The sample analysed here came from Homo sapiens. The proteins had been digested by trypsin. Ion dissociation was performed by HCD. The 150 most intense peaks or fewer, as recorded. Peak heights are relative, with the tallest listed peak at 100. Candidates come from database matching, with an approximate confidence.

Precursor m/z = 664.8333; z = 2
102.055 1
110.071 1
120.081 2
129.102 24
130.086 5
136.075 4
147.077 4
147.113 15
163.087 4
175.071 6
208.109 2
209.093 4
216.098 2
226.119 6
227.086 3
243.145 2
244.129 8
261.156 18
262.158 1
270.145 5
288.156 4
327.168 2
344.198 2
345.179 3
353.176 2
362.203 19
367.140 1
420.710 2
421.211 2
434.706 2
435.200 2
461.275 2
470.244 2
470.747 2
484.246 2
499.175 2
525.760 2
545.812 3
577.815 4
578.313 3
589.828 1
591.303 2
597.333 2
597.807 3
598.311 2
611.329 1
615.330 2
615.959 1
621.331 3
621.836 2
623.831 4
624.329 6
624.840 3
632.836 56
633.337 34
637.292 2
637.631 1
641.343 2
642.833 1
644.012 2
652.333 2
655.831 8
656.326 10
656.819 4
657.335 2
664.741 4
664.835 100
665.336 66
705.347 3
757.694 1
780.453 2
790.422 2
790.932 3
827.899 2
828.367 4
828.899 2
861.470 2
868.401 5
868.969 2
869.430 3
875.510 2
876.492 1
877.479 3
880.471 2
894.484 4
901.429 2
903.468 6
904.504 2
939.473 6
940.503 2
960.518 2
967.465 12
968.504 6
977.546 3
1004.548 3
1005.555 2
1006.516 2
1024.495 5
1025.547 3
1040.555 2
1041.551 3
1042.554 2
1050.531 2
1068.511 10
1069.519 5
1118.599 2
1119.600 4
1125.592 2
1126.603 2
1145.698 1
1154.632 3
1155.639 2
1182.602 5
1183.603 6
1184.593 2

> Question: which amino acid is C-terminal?
Lysine, written K.

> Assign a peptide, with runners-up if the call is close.
* SSLM[+15.9949]NRYVTNK: almost certain, 99%

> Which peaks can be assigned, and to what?
147.113: y1
261.156: y2
362.203: y3
461.275: y4
624.329: y5
780.453: y6
894.484: y7
577.815: y9++
621.331: y10++
175.071: b2
288.156: b3
435.200: b4
705.347: b6
353.176: b6++
868.401: b7
434.706: b7++
967.465: b8
484.246: b8++
1068.511: b9
129.102: y1-H2O
130.086: y1-NH3
243.145: y2-H2O
244.129: y2-NH3
344.198: y3-H2O
345.179: y3-NH3
1024.495: y8-NH3
270.145: b3-H2O
903.468: b8-CH4SO
525.760: b9-H2O++
147.077: a2
939.473: a8
632.836: precursor-CH4SO++
655.831: precursor-H2O++
656.326: precursor-NH3++
664.835: precursor++
216.098: int TN
136.075: immonium Y
262.158: y2 13C
578.313: y9++ 13C
621.836: y10++ 13C
633.337: precursor-CH4SO++ 13C
665.336: precursor++ 13C
1069.519: b9 13C

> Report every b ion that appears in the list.
b2, b3, b4, b6, b7, b8 and b9.

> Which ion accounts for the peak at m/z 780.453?
The peak at m/z 780.453 belongs to y6, i.e. the last 6 residues (RYVTNK), charge 1+.